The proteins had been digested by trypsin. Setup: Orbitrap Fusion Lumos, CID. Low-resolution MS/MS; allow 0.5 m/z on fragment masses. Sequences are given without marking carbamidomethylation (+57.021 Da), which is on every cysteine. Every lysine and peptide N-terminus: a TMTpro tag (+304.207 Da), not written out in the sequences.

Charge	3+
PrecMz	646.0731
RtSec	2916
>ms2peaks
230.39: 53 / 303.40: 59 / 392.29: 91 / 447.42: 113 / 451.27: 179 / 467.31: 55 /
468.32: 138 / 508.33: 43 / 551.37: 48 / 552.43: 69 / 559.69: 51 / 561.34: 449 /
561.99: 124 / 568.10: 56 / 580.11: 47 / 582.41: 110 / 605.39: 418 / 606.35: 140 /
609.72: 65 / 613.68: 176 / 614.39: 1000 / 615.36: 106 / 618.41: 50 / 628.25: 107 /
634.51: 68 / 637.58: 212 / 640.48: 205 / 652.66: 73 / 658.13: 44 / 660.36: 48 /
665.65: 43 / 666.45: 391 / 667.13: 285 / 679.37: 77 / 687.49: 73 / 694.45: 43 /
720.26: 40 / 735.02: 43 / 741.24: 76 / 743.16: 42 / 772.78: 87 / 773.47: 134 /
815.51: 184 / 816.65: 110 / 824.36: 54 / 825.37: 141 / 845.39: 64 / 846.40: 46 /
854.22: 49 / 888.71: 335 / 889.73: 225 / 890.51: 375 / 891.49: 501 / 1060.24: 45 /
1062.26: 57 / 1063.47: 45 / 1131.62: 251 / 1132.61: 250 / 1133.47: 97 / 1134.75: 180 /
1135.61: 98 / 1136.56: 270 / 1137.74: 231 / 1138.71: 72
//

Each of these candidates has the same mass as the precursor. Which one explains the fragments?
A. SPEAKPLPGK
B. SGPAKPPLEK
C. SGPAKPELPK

Choice A (SPEAKPLPGK). Matched fragment ions of the b and y series: 13 for A, 7 for B and 6 for C.

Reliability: 0.99
Fragment assignments:
  561.34 b5^2
  605.39 y3
  666.45 b7^2
  640.48 precursor-H2O^3
  815.51 y5
  451.27 y1
  606.35 y3 iso1
  773.47 y9^2
  816.65 y5 iso1
  392.29 b1
  303.40 y3^2
  618.41 b3
  508.33 y2